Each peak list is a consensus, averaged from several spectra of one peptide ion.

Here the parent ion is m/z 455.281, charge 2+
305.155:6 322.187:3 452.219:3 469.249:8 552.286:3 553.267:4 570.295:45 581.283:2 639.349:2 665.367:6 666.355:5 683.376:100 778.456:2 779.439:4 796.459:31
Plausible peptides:
1) LLLTFFR (very strong, 99%)
Modifications: none
Chemical formula: C46H72N10O9
Share of listed intensity explained: 97%
Bond coverage: 4 of 6
Fragment assignments:
305.155: y2-17
452.219: y3-17
469.249: y3
552.286: y4-18
553.267: y4-17
570.295: y4
665.367: y5-18
666.355: y5-17
683.376: y5
778.456: y6-18
779.439: y6-17
796.459: y6

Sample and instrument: The sample was sourced from Zea mays. Fragmented by CID.